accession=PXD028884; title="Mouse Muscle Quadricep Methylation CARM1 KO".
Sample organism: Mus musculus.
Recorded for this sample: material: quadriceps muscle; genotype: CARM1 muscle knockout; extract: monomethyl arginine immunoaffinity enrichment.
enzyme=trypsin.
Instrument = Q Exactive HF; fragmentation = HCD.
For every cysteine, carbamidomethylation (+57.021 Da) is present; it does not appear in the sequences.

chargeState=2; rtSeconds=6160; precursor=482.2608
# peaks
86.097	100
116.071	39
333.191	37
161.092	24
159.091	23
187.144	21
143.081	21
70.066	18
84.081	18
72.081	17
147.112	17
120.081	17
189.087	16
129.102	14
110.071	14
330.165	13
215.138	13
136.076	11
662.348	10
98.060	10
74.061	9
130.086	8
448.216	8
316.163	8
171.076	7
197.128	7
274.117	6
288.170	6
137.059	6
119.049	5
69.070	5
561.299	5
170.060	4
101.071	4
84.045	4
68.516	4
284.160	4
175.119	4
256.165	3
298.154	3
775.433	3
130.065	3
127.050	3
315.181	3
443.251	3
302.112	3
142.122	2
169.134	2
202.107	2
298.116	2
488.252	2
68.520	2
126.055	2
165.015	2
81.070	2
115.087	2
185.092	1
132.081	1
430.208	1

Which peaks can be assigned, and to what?
74.06 -> Imm-T; 84.08 -> Imm-K-NH3; 86.10 -> Imm-L/I; 129.10 -> y1-H2O; 130.09 -> y1-NH3; 147.11 -> y1; 159.09 -> Imm-W; 161.09 -> a2; 171.08 -> b2-H2O; 187.14 -> TI-CO internal; 189.09 -> b2; 197.13 -> TI-H2O internal; 215.14 -> TI internal; 274.12 -> DW-CO internal; 284.16 -> b3-H2O; 302.11 -> DW internal; 315.18 -> y2-H2O; 316.16 -> y2-NH3; 330.17 -> TLD internal; 333.19 -> y2; 430.21 -> y3-H2O; 443.25 -> ITLD internal; 448.22 -> y3; 561.30 -> y4; 662.35 -> y5; 775.43 -> y6

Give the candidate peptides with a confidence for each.
STITLDWK 99%

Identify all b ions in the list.
b2.

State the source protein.
Titin (Ttn, A2ASS6), residues 17098 to 17105.